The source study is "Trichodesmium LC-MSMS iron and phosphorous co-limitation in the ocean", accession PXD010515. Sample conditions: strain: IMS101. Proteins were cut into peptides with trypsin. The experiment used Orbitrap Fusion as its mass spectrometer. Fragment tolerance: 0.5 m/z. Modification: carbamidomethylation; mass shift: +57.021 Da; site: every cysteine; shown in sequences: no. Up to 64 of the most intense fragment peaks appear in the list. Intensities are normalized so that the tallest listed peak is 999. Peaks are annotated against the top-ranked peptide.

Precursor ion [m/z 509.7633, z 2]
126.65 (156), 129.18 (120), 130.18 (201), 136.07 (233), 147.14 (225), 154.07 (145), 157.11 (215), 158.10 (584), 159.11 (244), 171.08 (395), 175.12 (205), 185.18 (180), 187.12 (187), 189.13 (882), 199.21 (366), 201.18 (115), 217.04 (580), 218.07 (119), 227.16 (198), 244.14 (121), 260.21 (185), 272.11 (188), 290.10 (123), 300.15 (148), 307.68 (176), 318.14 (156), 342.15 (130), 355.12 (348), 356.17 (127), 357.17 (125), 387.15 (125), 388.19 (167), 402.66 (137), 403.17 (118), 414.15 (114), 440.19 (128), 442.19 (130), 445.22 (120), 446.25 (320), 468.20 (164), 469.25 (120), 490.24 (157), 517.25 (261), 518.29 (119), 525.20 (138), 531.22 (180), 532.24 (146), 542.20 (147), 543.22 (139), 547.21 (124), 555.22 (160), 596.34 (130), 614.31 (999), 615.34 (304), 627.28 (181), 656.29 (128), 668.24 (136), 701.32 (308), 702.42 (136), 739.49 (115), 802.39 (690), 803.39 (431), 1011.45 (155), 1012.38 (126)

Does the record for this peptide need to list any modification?
None to report.

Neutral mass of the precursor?
It comes to 1017.512 Da, via (m/z − 1.00728) × 2.

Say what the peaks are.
[(147.14, "y1"), (189.13, "a2"), (217.04, "b2"), (260.21, "y2"), (290.10, "a3"), (300.15, "b3-18"), (307.68, "y5^2"), (318.14, "b3"), (387.15, "b4-18"), (446.25, "y3"), (517.25, "y4"), (518.29, "y4 M+1"), (555.22, "b6-18"), (614.31, "y5"), (615.34, "y5 M+1"), (701.32, "y6"), (702.42, "y6 M+1"), (802.39, "y7"), (803.39, "y7 M+1")]

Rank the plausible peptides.
1. SETSPAWLK: 0.99

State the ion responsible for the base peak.
The m/z 614.31 peak is y5, meaning the last 5 residues (PAWLK), charge 1+.